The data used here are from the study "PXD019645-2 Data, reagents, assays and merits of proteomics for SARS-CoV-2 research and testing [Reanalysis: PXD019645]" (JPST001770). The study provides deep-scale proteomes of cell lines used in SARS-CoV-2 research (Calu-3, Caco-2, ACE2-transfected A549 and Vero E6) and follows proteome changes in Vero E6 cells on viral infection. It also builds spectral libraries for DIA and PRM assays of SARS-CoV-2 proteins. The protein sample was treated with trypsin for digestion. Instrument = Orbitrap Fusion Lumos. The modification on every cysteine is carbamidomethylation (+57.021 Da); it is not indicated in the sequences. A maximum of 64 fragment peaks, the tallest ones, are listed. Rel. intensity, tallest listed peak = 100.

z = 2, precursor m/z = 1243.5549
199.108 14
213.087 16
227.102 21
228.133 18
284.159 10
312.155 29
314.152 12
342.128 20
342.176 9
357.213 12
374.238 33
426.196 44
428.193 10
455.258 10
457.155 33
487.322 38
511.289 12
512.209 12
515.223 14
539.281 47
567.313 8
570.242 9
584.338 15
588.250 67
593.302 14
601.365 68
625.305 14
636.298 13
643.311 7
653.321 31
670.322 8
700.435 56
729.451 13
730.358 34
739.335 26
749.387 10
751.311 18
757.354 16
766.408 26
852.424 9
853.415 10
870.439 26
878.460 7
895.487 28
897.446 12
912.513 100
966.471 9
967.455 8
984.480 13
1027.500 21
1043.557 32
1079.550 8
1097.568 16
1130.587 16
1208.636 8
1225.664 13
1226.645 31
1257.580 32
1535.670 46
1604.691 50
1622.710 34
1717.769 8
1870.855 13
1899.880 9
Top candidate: [-17.0265]-QVRPEHPAETEYDSLYPEDDL - 0.90
Theoretical neutral mass: 2485.0921 Da
Matched intensity: 27%
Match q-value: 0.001
Order taken from the database: Q1-E5, P7-E9, T10-E11, Y12-D13, P17-L21
Annotated peaks:
588.250: y5
1604.691: b14-18
1535.670: b13
730.358: b6
1622.710: b14
457.155: internal-PEDD
1257.580: b11
1027.500: b9
342.128: internal-PED
751.311: y6
593.302: b5
570.242: y5-18
1717.769: b15-18